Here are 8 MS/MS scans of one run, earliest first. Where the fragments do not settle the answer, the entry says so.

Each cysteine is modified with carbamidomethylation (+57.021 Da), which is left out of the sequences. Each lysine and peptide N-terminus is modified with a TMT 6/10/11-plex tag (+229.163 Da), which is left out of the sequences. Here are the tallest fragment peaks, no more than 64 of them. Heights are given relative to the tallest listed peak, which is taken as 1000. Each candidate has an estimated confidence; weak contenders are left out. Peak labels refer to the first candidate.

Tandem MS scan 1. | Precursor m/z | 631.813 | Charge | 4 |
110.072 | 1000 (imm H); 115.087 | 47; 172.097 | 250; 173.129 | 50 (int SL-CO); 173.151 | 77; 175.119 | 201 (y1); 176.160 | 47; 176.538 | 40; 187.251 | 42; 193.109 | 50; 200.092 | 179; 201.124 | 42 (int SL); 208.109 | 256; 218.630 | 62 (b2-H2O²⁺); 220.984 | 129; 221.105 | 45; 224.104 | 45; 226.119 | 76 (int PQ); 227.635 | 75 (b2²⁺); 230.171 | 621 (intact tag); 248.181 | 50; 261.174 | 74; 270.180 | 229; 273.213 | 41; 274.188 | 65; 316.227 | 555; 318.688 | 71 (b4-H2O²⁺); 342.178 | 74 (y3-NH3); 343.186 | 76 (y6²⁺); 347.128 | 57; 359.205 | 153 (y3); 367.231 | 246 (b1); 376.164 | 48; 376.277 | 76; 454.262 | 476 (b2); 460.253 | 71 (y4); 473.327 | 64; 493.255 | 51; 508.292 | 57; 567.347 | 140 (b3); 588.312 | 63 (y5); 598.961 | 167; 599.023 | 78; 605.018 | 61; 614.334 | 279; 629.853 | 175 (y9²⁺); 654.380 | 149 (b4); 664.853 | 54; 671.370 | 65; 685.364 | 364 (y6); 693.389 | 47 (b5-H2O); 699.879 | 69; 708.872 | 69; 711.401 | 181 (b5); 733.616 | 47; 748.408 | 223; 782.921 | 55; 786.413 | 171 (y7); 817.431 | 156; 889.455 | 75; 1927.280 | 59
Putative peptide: HSLSGSS[Phospho]PGM[Oxidation]KDTPQTPSR - 80% / HSLSGS[Phospho]SPGM[Oxidation]KDTPQTPSR - 20%
The doubt is over which residue is modified.

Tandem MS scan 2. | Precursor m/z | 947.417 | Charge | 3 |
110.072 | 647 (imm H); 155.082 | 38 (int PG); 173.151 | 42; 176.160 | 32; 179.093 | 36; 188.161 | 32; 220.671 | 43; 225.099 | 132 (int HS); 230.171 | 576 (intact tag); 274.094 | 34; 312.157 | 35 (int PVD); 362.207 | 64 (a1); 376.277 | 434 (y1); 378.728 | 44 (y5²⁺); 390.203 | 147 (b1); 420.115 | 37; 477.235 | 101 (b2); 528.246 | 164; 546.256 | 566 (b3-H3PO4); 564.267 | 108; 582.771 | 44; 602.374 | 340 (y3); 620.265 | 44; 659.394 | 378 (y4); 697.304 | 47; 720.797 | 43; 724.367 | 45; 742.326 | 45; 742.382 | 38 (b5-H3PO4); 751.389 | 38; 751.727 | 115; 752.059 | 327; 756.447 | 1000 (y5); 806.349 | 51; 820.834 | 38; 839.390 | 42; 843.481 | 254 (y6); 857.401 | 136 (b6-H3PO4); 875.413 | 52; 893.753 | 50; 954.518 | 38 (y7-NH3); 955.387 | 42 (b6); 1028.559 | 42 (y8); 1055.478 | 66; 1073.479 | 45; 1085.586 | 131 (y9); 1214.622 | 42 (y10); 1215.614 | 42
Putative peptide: CSS[Phospho]PVDM[Oxidation]DHSNAEGGQSPGPEK - 90% / CSSPVDM[Oxidation]DHS[Phospho]NAEGGQSPGPEK - 5%
The doubt is over which residue is modified.

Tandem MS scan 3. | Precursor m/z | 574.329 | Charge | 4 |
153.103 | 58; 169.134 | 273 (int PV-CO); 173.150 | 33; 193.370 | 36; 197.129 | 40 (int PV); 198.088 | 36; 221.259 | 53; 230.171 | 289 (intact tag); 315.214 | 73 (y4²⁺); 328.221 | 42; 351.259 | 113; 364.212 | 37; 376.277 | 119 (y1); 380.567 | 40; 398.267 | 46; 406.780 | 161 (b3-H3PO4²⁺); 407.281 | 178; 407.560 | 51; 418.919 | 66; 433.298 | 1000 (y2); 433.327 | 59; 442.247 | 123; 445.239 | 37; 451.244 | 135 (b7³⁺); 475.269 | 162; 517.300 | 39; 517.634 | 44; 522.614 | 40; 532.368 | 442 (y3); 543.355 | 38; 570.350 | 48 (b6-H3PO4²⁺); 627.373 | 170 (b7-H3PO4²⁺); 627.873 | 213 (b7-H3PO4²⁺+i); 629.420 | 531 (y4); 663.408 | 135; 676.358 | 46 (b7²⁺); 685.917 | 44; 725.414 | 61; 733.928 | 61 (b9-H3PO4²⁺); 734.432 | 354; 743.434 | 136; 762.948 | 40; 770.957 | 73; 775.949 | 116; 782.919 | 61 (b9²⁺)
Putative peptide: KRS[Phospho]PTENVNTPVGK - 98%

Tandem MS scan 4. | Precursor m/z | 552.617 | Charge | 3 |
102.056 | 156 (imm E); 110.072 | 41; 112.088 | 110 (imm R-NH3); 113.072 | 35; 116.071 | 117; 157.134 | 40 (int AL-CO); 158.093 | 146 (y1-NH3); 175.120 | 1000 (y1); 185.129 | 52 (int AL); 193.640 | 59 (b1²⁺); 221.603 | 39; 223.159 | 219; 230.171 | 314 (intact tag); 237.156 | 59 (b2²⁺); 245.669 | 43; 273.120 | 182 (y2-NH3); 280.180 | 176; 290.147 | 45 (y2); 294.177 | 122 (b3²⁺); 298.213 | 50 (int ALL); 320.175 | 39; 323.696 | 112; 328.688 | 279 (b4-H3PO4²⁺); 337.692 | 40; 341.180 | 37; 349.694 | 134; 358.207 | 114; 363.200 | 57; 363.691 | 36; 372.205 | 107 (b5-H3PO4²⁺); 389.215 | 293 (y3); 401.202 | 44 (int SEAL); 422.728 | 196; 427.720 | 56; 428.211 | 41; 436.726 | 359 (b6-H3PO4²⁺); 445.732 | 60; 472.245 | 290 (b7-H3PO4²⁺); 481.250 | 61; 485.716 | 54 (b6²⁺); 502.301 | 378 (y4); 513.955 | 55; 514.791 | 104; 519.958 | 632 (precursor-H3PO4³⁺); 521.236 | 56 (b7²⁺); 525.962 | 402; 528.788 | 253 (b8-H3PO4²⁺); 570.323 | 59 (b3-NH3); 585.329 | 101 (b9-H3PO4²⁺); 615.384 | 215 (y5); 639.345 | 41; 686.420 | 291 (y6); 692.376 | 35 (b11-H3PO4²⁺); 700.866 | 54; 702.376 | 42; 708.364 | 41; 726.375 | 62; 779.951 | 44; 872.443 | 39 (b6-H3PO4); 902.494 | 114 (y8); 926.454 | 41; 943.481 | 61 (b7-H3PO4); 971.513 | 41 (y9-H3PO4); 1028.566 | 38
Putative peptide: RSNS[Phospho]SEALLVDR - 95%

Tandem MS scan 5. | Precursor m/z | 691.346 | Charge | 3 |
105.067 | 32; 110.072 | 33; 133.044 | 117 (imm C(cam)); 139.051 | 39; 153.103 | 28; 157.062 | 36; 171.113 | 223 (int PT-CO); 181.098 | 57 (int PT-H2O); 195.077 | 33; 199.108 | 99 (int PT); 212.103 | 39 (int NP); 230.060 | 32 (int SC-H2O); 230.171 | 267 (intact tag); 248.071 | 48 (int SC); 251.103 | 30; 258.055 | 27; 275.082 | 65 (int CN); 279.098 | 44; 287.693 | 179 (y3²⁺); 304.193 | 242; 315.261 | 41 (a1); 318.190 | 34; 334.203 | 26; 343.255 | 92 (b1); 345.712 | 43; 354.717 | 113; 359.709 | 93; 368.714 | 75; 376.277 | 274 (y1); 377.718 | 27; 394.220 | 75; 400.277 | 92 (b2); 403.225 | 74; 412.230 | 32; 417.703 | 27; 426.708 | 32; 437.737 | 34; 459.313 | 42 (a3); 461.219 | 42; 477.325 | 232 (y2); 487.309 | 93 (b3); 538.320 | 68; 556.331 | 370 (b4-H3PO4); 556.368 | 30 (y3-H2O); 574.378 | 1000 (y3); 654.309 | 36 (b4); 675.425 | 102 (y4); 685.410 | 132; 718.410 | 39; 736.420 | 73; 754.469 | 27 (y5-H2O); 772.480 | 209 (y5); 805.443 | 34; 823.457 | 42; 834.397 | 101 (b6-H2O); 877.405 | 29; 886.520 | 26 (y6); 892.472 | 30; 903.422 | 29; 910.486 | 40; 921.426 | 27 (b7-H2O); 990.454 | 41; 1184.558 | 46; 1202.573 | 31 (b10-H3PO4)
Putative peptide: LGSS[Phospho]PTSSCNPTPTK - 98%

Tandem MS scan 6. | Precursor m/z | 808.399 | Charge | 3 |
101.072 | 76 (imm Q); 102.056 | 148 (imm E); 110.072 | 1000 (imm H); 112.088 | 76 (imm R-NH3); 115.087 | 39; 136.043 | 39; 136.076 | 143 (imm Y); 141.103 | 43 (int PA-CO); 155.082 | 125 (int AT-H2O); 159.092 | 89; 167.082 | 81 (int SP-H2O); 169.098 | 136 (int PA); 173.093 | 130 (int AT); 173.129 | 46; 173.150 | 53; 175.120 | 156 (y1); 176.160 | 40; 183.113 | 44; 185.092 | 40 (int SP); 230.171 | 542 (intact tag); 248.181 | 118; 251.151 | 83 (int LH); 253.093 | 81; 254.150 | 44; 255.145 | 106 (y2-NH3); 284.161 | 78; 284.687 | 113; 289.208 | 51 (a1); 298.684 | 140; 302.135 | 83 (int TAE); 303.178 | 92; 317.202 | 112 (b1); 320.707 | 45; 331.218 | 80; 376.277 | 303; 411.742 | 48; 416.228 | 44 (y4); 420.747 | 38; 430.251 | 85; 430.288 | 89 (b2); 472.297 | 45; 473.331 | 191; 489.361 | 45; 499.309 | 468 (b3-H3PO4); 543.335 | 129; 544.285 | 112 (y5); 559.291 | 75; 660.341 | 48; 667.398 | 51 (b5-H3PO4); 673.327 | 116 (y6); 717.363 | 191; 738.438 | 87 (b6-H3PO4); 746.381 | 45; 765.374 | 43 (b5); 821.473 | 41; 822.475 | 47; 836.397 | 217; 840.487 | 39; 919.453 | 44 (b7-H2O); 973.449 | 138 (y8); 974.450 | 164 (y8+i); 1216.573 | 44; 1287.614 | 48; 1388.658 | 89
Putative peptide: SLS[Phospho]PAATVTAELHYEQGSPR - 99%

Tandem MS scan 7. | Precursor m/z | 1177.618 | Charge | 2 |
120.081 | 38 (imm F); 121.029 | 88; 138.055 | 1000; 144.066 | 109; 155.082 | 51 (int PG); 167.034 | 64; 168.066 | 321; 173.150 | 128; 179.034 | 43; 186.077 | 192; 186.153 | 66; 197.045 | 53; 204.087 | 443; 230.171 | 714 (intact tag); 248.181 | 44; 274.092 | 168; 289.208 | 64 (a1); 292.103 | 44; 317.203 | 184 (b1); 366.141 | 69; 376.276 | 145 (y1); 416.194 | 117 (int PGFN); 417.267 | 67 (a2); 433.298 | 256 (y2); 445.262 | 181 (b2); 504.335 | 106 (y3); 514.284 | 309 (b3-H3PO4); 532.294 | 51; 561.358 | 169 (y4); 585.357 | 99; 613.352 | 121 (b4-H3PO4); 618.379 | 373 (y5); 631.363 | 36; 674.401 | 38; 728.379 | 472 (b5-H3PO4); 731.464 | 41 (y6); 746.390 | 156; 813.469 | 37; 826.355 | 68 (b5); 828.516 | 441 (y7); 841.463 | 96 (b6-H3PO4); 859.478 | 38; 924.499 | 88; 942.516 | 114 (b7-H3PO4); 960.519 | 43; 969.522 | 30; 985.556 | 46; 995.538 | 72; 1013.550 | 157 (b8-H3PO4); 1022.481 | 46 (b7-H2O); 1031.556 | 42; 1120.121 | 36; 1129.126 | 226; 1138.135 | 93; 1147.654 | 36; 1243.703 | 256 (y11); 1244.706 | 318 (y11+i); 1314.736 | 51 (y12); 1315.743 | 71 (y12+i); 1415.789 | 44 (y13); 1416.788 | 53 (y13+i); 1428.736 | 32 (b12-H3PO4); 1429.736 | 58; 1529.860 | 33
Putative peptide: SQS[Phospho]VDITAPGFNPLGGAGK - 75% / SQSVDIT[Phospho]APGFNPLGGAGK - 25%
The doubt is over which residue is modified.

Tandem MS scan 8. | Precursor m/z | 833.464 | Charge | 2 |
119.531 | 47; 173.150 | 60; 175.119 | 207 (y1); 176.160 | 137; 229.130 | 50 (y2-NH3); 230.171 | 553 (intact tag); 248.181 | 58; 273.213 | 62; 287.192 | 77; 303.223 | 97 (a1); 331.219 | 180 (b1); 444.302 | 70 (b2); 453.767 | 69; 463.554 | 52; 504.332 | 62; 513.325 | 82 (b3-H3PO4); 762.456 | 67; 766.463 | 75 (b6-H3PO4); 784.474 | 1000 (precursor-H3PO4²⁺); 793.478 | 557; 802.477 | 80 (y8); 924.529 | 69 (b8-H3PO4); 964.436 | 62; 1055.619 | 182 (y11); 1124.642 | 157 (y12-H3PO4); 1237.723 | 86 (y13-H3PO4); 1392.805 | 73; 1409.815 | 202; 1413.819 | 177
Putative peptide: TLS[Phospho]GPVTGLLATAR - 90%

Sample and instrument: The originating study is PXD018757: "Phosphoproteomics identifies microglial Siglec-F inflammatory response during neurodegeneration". The sample was taken from Mus musculus. Conditions of this sample: method: TMT labelled, phosphopeptide enrichment, LC-MS/MS. The peptides result from digestion with trypsin. These are HCD spectra.